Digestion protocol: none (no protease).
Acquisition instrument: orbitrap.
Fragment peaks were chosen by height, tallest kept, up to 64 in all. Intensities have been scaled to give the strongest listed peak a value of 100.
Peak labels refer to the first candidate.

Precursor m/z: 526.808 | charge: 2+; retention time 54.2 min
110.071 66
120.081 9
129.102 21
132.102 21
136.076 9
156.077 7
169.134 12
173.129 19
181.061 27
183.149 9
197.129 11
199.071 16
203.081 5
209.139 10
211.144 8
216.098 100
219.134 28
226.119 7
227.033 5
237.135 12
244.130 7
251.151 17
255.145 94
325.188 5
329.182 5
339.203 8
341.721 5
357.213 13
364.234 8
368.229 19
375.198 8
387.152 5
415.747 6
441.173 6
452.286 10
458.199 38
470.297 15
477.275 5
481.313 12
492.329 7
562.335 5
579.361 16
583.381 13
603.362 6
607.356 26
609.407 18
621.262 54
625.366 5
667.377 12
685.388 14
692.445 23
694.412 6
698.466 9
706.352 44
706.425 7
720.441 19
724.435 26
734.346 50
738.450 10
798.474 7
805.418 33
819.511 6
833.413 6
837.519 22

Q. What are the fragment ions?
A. 255.145 is y2; 368.229 is y3; 481.313 is y4; 609.407 is y5; 724.435 is y6; 837.519 is y7; 216.098 is b2; 329.182 is b3; 685.388 is b6; 798.474 is b7; 237.135 is y2-H2O; 706.425 is y6-H2O; 819.511 is y7-H2O; 199.071 is b2-NH3; 667.377 is b6-H2O; 357.213 is internal IDK; 364.234 is internal LLH; 470.297 is internal IDKL; 492.329 is internal KLLH; 110.071 is immonium H

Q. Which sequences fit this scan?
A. SQIDKLLHV
Conf.: very strong

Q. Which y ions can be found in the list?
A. y2, y3, y4, y5, y6 and y7.